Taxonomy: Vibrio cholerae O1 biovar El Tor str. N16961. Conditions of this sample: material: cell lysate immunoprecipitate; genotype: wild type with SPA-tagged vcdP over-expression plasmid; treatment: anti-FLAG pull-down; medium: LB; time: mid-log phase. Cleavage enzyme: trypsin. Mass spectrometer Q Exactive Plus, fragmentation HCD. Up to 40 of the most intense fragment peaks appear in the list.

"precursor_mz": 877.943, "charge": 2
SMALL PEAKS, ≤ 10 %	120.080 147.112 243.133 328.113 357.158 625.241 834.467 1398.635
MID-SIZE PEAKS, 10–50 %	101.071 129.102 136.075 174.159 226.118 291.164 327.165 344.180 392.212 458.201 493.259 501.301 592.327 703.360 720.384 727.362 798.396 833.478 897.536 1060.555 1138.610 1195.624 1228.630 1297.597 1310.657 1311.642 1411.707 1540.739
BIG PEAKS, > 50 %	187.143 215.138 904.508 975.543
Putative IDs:
1. TLETDGYAAIQVTTGSK (prob. 99%)
Modified residues: none; Calculated monoisotopic mass: 1753.8734 Da; Bonds covered: 14 of 16; Protein match: Large ribosomal subunit protein uL3 (rplC, Q9KNY4); Protein positions: 39-55; Protein's organism: Vibrio cholerae
Labelled peaks: a2 = 187.14, y10 = 975.54, b2 = 215.14, y9 = 904.51, y5 = 493.26, y8 = 833.48, y12 = 1195.62, y7 = 720.38, y1-18 = 129.10, y14 = 1411.71, y13 = 1310.66, y6 = 592.33, b3 = 344.18, immonium Q = 101.07, y4 = 392.21, y11 = 1138.61, immonium Y = 136.08, y7-17 = 703.36, y15 = 1540.74, y3 = 291.16, y1 = 147.11, int(LE) = 243.13